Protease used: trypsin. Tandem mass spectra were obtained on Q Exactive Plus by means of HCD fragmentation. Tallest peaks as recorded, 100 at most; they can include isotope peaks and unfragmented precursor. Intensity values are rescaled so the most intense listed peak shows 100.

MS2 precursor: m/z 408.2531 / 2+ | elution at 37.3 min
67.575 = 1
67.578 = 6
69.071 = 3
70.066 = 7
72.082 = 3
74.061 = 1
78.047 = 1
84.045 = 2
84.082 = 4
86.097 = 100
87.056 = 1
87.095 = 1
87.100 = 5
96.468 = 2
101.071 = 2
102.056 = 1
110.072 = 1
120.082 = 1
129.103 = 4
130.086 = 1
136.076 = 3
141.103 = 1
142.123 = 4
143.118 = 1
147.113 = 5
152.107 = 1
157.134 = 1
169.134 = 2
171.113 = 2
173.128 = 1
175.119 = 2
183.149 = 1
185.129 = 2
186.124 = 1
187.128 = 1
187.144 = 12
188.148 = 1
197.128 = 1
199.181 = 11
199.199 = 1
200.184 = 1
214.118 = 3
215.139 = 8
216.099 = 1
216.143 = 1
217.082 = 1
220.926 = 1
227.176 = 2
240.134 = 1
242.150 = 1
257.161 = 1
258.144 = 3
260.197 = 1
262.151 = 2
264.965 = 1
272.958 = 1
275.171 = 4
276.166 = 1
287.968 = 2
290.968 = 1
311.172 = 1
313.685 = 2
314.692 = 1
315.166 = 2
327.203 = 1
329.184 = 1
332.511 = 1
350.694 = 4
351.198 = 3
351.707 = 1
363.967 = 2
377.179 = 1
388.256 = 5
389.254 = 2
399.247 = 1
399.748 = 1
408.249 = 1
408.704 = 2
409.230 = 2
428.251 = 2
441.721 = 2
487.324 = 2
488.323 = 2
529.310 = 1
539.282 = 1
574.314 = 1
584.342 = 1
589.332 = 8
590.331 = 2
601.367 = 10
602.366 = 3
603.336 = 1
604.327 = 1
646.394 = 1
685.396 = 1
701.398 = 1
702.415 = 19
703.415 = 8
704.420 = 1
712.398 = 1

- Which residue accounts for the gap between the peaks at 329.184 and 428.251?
  The gap equals 99.067 and corresponds to valine (V), which has a residue mass of 99.068.

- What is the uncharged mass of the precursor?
  Neutral mass = 2 × (m/z − 1.00728) = 814.492 Da.

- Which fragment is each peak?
  72.082 → V immonium
74.061 → T immonium
84.045 → Q-NH3 immonium
84.082 → K-NH3 immonium
86.097 → L/I immonium
87.056 → N immonium
87.100 → L/I immonium isotope
101.071 → Q immonium
129.103 → y1-H2O
130.086 → y1-NH3
147.113 → y1
186.124 → int NV-CO
187.144 → a2
188.148 → a2 isotope
197.128 → b2-H2O
214.118 → int NV
215.139 → b2
216.099 → int TN
216.143 → b2 isotope
242.150 → int LQ
257.161 → y2-H2O
258.144 → y2-NH3
275.171 → y2
311.172 → b3-H2O
315.166 → int TNV
327.203 → int NVL
329.184 → b3
388.256 → y3
399.247 → p-H2O++
399.748 → p-H2O++ isotope
428.251 → b4
487.324 → y4
584.342 → y5-NH3
601.367 → y5
602.366 → y5 isotope
702.415 → y6
703.415 → y6 isotope
704.420 → y6 2nd isotope

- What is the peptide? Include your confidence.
  ITNVLQK - 99%

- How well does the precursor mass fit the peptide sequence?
  Referenced to the computed m/z of 408.2529, the error is +0.5 ppm.

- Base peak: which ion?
  The peak at m/z 86.097 is assigned to L/I immonium, which represents the immonium ion of leucine or isoleucine.

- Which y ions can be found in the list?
  y1, y2, y3, y4, y5 and y6.